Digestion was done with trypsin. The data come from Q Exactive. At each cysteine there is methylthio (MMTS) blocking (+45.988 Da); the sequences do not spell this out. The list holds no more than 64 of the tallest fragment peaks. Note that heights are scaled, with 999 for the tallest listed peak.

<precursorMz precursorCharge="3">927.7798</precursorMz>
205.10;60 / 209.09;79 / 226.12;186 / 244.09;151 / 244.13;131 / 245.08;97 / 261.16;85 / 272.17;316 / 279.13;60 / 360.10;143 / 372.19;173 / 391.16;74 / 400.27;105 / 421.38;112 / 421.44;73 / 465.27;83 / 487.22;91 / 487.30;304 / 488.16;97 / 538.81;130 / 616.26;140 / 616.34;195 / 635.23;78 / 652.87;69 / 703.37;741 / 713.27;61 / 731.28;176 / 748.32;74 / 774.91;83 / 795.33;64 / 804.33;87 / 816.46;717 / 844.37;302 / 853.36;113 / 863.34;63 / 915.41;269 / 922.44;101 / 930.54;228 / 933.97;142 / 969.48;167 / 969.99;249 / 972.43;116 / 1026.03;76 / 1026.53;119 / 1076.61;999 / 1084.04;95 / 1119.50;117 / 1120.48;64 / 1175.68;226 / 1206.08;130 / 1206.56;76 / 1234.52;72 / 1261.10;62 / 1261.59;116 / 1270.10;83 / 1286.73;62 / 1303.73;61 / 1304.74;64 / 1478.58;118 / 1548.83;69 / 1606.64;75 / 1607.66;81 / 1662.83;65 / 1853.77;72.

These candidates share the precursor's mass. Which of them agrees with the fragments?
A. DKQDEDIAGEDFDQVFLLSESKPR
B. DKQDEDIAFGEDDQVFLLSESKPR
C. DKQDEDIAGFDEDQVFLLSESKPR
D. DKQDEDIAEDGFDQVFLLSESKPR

C - DKQDEDIAGFDEDQVFLLSESKPR. Matched b and y ions per candidate: 25 for A, 26 for B, 28 for C and 24 for D.

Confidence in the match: near certain, 99%
Annotation: int GF (205.10), b2-H2O+ (226.12), int QD (244.09), b2+ (244.13), int DE (245.08), int FL (261.16), y2+ (272.17), int DED (360.10), b3+ (372.19), int AGFD (391.16), y3+ (400.27), y8++ (465.27), b4+ (487.22), y4+ (487.30), int QDED (488.16), y9++ (538.81), b5+ (616.26), y5+ (616.34), y6+ (703.37), b6-H2O+ (713.27), b6+ (731.28), y7+ (816.46), b7+ (844.37), b15++ (853.36), b8+ (915.41), y16++ (933.97), y17++ (969.48), y17++ iso1 (969.99), b9+ (972.43), y18++ (1026.03), y18++ iso1 (1026.53), y9+ (1076.61), b10+ (1119.50), y10+ (1175.68), b11+ (1234.52), y22-NH3++ (1261.10), y11+ (1303.73), y11+ iso1 (1304.74), b13+ (1478.58), b14+ (1606.64), y14+ (1662.83)